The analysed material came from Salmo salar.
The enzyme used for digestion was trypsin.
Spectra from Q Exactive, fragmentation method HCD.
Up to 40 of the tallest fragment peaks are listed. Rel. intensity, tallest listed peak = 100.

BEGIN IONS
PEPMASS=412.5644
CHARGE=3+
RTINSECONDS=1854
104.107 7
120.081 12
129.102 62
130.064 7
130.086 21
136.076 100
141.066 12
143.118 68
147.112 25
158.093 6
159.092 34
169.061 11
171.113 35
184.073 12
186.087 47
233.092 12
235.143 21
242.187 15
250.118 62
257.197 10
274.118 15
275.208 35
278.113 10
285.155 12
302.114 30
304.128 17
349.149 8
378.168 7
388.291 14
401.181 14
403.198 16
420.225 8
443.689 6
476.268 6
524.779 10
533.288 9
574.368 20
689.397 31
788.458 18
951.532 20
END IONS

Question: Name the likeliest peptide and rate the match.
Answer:
* VANYVDWIKK (prob. 0.99)

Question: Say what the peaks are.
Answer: 129.102 is y1-H2O | 130.086 is y1-NH3 | 136.076 is immonium Y | 143.118 is a2 | 147.112 is y1 | 158.093 is internal AN-CO | 159.092 is immonium W | 171.113 is b2 | 186.087 is internal AN | 242.187 is internal IK | 250.118 is internal NY-CO | 257.197 is y2-H2O | 274.118 is internal DW-CO | 275.208 is y2 | 278.113 is internal NY | 285.155 is b3 | 302.114 is internal DW | 349.149 is internal ANY | 378.168 is internal YVD | 388.291 is y3 | 401.181 is internal VDW | 476.268 is y7 2+ | 524.779 is y8-NH3 2+ | 533.288 is y8 2+ | 574.368 is y4 | 689.397 is y5 | 788.458 is y6 | 951.532 is y7